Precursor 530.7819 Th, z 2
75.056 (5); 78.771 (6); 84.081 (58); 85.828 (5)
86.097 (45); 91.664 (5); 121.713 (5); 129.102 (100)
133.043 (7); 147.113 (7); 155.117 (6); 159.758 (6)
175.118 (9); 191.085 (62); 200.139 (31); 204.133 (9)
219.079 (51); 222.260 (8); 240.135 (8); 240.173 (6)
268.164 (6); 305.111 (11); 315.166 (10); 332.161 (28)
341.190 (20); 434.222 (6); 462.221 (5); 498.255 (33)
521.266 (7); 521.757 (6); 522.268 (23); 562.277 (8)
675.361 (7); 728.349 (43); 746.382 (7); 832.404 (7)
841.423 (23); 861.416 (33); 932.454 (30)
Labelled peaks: 175.12 (y(1) +R), 434.22 (y(3) +VC(+57.02)), 562.28 (y(4) +Q), 675.36 (y(5) +L), 861.42 (y(7) +DA), 932.45 (y(8) +A), 200.14 (b(2) +KA), 315.17 (b(3) +D), 522.27 (precursor-NH3++), 84.08 (immonium K-NH3), 86.10 (immonium L/I), 133.04 (immonium C(cam))
Potential peptides:
#1 KADALQVC(+57.02)R, 99%
Precursor mass error: -0.3 ppm
Backbone bonds with an ion: 7 of 8
From protein: Neurochondrin-like protein (PSYICH_LOCUS10951, A0A9P0GHT7)
Observed mass: 1059.549 Da
Order not shown by the fragments: V7-C8

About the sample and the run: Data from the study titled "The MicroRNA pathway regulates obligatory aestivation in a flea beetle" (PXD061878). This sample is of Psylliodes chrysocephalus origin. Conditions of this sample: material: whole body, adult females (pool of 4). Digestion: trypsin. The spectra come from Q Exactive, and fragmentation was by HCD.